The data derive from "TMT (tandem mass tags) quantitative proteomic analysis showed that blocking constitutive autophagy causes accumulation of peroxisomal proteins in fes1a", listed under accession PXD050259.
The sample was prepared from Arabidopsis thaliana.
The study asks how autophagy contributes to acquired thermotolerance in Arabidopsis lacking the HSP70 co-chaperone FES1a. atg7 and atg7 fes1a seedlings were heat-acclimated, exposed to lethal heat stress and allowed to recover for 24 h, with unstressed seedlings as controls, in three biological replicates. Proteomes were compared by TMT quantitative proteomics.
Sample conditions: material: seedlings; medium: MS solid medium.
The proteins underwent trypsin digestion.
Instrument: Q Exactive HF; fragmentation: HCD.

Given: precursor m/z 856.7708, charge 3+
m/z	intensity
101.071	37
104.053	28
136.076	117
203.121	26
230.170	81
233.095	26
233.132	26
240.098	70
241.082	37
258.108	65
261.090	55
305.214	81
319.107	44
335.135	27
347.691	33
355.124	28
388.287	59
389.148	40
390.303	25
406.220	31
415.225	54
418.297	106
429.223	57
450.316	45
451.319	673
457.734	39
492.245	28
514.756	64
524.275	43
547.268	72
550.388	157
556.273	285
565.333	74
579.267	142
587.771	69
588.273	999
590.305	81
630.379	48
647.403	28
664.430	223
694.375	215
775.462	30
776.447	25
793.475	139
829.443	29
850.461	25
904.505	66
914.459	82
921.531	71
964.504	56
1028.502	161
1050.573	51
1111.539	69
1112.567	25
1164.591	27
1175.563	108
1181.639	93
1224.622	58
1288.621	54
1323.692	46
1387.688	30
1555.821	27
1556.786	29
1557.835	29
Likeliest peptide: (tmtpro)-LM(ox)EYGNM(ox)LVMEQENVK(tmtpro)
ID confidence: 99%
Other contenders: none found
Mods: a TMTpro tag on the N-terminus, oxidation on M2, oxidation on M7 and a TMTpro tag on K16
Chemical formula: C98[13C]14H184N22[15N]4O35S3
Matched intensity: 54%
Backbone bonds with an ion: 13 of 15
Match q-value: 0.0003
Residues whose order the peaks leave open: Y4-G5, M7-L8
Labelled peaks: 451.319 (y1), 664.430 (y3), 694.375 (b3), 1028.502 (b6), 550.388 (y2), 793.475 (y4), 136.076 (imm(Y)), 418.297 (b1), 914.459 (b5), 305.214 (tag ion), 565.333 (b2), 921.531 (y5), 240.098 (internal EQ-H2O), 1111.539 (b7-CH4SO), 904.505 (y5-NH3), 258.108 (internal EQ), 1224.622 (b8-CH4SO), 964.504 (b6-CH4SO), 261.090 (internal ME), 1288.621 (b8), 1050.573 (y6), 630.379 (b3-CH4SO), 1323.692 (b9-CH4SO), 319.107 (internal GNM(ox)), 389.148 (internal MEQ), 101.071 (imm(Q)), 1387.688 (b9), 775.462 (y4-H2O), 647.403 (y3-NH3), 104.053 (imm(M)), 335.135 (internal YGN), 1164.591 (y7-NH3), 233.095 (internal ME-CO), 850.461 (b5-CH4SO), 776.447 (y4-NH3), 390.303 (a1)